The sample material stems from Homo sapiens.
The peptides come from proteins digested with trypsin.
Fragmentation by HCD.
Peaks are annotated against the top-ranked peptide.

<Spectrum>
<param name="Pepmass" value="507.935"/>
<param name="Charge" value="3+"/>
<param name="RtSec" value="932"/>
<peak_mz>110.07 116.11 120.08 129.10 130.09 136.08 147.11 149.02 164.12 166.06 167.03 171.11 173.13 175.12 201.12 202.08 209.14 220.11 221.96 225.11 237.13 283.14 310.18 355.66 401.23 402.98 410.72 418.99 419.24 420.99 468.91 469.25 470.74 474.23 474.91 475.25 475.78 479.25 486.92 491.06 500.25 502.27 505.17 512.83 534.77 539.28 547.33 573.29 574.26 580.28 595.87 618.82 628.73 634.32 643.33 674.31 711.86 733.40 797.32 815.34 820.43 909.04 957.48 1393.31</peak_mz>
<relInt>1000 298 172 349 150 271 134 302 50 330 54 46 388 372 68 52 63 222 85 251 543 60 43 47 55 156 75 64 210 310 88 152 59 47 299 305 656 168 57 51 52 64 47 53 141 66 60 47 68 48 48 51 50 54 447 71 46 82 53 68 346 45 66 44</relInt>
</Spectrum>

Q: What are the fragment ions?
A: 175.12 -> y1 +R, 419.24 -> y3 +PF, 547.33 -> y4 +K, 733.40 -> y6 +GE, 820.43 -> y7 +S, 410.72 -> y7 2+, 957.48 -> y8 +H, 479.25 -> y8 2+, 643.33 -> y11 2+ +SLQ, 711.86 -> y12 2+ +H, 474.91 -> y12 3+, 237.13 -> b2 +VH, 401.23 -> y3-H2O, 534.77 -> y9-NH3 2+, 634.32 -> y11-H2O 2+, 209.14 -> a2, 502.27 -> int EKPF, 110.07 -> imm(H), 120.08 -> imm(F), 475.25 -> y12 3+ M+1

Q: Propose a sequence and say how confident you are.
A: VHSLQHSGEKPFR, 99%